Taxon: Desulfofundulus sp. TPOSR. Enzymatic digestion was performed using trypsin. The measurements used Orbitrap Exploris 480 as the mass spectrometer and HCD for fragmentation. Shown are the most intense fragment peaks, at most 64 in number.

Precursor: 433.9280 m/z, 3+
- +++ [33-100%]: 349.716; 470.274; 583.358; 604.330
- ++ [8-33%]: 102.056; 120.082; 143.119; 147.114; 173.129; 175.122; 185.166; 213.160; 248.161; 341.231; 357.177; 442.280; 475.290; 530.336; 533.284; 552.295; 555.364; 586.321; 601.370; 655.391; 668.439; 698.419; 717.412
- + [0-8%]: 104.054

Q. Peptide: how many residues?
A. Length: 11 residues.

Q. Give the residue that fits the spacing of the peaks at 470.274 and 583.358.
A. A difference of 113.084 is observed; it matches leucine or isoleucine (L/I), residue mass 113.084.

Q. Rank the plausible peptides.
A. RALEIIENITK
Probability: 99%

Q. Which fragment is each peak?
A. imm E (102.06), y1 (147.11), y2 (248.16), b3 (341.23), int. IEN (357.18), a4 (442.28), b4 (470.27), y4 (475.29), a5 (555.36), b5 (583.36), y5-18 (586.32), y5 (604.33), y6 (717.41)